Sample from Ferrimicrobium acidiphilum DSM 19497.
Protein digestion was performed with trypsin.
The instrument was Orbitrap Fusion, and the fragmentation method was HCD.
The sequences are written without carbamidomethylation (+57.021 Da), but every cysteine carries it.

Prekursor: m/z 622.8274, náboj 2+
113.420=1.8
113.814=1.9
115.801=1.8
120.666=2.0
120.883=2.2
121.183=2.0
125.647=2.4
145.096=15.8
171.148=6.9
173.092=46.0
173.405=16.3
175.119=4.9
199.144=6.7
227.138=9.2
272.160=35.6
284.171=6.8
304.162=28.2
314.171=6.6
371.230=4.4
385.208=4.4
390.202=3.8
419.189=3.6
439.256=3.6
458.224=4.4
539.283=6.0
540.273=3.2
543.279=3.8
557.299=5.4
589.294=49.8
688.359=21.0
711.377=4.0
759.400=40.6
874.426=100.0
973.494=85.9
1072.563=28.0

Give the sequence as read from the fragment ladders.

The precursor appears at m/z 622.8274 with charge 2+; its neutral mass is 1243.640 Da.

With water plus a proton (19.018) as the starting point, the y ladder from the C-terminus reads:
y1 175.119: +156.101 = R
y2 304.162: +129.043 = maybe E
y3 419.189: +115.027 = D
y5 589.294: +170.105 = maybe A + V, or G + L/I; order not shown
y6 688.359: +99.065 = V
y7 759.400: +71.041 = A
y8 874.426: +115.026 = D
y9 973.494: +99.068 = V
y10 1072.563: +99.069 = V
Step from the last y ion to MH+: 172.08 = maybe A + T; order not shown

b ladder, starting at 1.007 for a proton, read from the N-terminus:
b2 173.092: +172.085 = maybe A + T; order not shown
b3 272.160: +99.068 = V
b4 371.230: +99.070 = V
b(n) 557.299: +186.069 = maybe W, or A + D, or E + G; order not shown

From these steps alone: {172.085}VVDAV{170.105}D{129.043}R.

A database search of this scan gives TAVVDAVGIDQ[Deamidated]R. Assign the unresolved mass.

The gap of 172.085 is TA, calculated 172.085.
The gap of 170.105 is GI, calculated 170.106.
The gap of 129.043 is Q[Deamidated], calculated 129.043.
Whole peptide: calculated 1243.641 Da, measured 1243.640.

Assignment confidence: 0.99
Annotated peaks: {"145.096": "a2", "171.148": "internal-VV-28", "173.092": "b2", "175.119": "y1", "199.144": "internal-VV", "272.160": "b3", "304.162": "y2", "314.171": "internal-VVD", "371.230": "b4", "385.208": "internal-AVVD", "419.189": "y3", "539.283": "b6-18", "557.299": "b6", "589.294": "y5", "688.359": "y6", "759.400": "y7", "874.426": "y8", "973.494": "y9", "1072.563": "y10"}